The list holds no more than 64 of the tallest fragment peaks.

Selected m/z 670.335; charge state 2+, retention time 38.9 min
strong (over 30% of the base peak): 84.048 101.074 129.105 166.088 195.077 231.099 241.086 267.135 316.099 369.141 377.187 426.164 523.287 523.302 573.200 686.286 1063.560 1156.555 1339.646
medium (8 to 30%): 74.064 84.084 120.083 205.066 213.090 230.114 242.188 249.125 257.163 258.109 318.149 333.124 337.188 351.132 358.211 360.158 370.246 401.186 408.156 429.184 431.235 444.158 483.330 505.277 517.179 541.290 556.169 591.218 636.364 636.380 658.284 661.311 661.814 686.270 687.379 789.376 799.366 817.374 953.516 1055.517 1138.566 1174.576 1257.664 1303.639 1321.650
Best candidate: EEQGM(+15.99)ILKQTF
Probability: 0.99
Modifications: oxidation on M5
Calculated mass: 1338.6490 Da
Explained intensity: 63%
Protein's organism: Homo sapiens
Observed mass: 1338.655 Da
Residues whose order the peaks leave open: G4-M5, K8-Q9
Marked peaks: 120.083 (immonium F), 166.088 (y1+), 205.066 (int(GM(+15.99))), 230.114 (int(QT)), 231.099 (a2+), 241.086 (b2-H2O+), 242.188 (int(LK)), 249.125 (y2-H2O+), 257.163 (int(KQ)), 258.109 (int(EQ)), 267.135 (y2+), 318.149 (int(GM(+15.99)I)), 333.124 (int(QGM(+15.99))), 358.211 (int(KQT)), 369.141 (b3-H2O+), 370.246 (int(LKQ)), 377.187 (y3-H2O+), 426.164 (b4-H2O+), 431.235 (int(GM(+15.99)IL)), 483.330 (int(ILKQ)), 505.277 (y4-H2O+), 523.287 (y4+), 541.290 (y9++), 573.200 (b5-H2O+), 591.218 (b5+), 636.364 (y5+), 661.814 (precursor-NH3++), 686.286 (b6-H2O+), 799.366 (b7-H2O+), 817.374 (b7+), 953.516 (y8+), 1055.517 (b9-H2O+), 1063.560 (y9-H2O+), 1156.555 (b10-H2O+), 1174.576 (b10+)

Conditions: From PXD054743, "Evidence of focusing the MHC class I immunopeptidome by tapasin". The sample was prepared from Homo sapiens. The sample: strain: LCL 721.220; material: B-lymphoblast cell line; genotype: HLA-B*44:02 with tapasin; extract: MHC class I immunoaffinity purified peptides, acid eluted; fraction: 8. No enzymatic digestion preceded the measurement of these peptides. The data come from TripleTOF 5600.